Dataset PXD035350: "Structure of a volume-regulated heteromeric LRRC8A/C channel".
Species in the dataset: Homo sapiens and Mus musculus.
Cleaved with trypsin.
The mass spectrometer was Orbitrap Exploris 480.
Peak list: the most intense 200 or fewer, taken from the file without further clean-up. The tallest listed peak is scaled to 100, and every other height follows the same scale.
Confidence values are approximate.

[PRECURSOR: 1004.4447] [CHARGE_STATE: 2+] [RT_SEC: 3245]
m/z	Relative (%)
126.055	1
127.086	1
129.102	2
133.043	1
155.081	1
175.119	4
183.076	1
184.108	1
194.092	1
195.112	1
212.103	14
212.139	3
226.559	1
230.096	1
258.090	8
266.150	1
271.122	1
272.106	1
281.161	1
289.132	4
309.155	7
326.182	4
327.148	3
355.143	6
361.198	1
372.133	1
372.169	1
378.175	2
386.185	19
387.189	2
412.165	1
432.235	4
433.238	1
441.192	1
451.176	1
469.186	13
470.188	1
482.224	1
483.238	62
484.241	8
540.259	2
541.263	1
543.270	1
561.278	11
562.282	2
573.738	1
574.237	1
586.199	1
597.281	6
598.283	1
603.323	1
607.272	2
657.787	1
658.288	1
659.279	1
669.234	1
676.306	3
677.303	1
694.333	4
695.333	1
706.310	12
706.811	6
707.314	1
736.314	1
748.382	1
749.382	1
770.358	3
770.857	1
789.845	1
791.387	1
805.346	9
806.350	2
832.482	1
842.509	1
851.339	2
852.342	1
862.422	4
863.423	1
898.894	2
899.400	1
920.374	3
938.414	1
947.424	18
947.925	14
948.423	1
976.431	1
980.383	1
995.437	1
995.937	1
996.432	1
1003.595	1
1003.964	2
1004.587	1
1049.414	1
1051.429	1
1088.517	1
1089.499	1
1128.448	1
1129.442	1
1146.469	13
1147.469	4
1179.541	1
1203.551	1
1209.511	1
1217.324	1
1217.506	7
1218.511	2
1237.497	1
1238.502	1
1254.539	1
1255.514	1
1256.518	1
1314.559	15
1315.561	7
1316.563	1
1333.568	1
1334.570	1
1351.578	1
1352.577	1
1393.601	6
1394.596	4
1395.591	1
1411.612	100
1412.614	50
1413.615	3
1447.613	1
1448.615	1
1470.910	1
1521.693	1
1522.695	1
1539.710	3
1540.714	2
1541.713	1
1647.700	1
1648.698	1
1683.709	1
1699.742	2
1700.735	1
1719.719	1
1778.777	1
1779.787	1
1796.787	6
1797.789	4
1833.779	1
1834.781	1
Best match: GGPPC[+57.0215]KPPAPEDEDEAWR
Conf.: 0.99
PTMs: carbamidomethylation on C5; Molecular formula: C86H126N24O30S; Theoretical neutral mass: 2006.8792 Da; Precursor mass error: -2.2 ppm; Explained intensity: 92%; Cleavages seen: 16 of 17; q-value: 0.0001
Assignments: {"127.086": "internal GP-CO", "133.043": "imm C(cam)", "155.081": "internal GP", "175.119": "y1", "184.108": "a3", "194.092": "b3-H2O", "195.112": "internal PP", "212.103": "b3", "230.096": "internal PC[+57.0215]-CO", "258.090": "internal PC[+57.0215]", "266.150": "internal PPA", "281.161": "a4", "289.132": "internal C[+57.0215]K", "309.155": "b4", "355.143": "internal PPC[+57.0215]", "361.198": "y2", "386.185": "internal PC[+57.0215]K", "387.189": "internal PC[+57.0215]K M+1", "412.165": "internal GPPC[+57.0215]", "432.235": "y3", "433.238": "y3 M+1", "441.192": "a5", "451.176": "b5-H2O", "469.186": "b5", "470.188": "b5 M+1", "483.238": "internal PPC[+57.0215]K", "484.241": "internal PPC[+57.0215]K M+1", "543.270": "y4-H2O", "561.278": "y4", "562.282": "y4 M+1", "573.738": "y9(2+)", "574.237": "y9(2+) M+1", "586.199": "internal PEDED", "597.281": "b6", "598.283": "b6 M+1", "607.272": "internal PPAPED", "657.787": "y11(2+)", "658.288": "y11(2+) M+1", "659.279": "y5-NH3", "676.306": "y5", "677.303": "y5 M+1", "694.333": "b7", "695.333": "b7 M+1", "706.310": "y12(2+)", "706.811": "y12(2+) M+1", "707.314": "y12(2+) M+2", "770.358": "y13(2+)", "770.857": "y13(2+) M+1", "791.387": "b8", "805.346": "y6", "806.350": "y6 M+1", "862.422": "b9", "863.423": "b9 M+1", "898.894": "y15(2+)", "899.400": "y15(2+) M+1", "920.374": "y7", "938.414": "y16-H2O(2+)", "947.424": "y16(2+)", "947.925": "y16(2+) M+1", "948.423": "y16(2+) M+2", "995.437": "precursor-H2O(2+)", "995.937": "precursor-H2O(2+) M+1", "996.432": "precursor-H2O(2+) M+2", "1049.414": "y8", "1088.517": "b11", "1128.448": "y9-H2O", "1129.442": "y9-NH3", "1146.469": "y9", "1147.469": "y9 M+1", "1203.551": "b12", "1217.506": "y10", "1218.511": "y10 M+1", "1314.559": "y11", "1315.561": "y11 M+1", "1316.563": "y11 M+2", "1393.601": "y12-H2O", "1394.596": "y12-H2O M+1", "1395.591": "y12-H2O M+2", "1411.612": "y12", "1412.614": "y12 M+1", "1413.615": "y12 M+2", "1447.613": "b14", "1448.615": "b14 M+1", "1521.693": "y13-H2O", "1522.695": "y13-H2O M+1", "1539.710": "y13", "1540.714": "y13 M+1", "1541.713": "y13 M+2", "1647.700": "b16", "1648.698": "b16 M+1", "1699.742": "y14", "1700.735": "y14 M+1", "1778.777": "y15-H2O", "1779.787": "y15-H2O M+1", "1796.787": "y15", "1797.789": "y15 M+1", "1833.779": "b17", "1834.781": "b17 M+1"}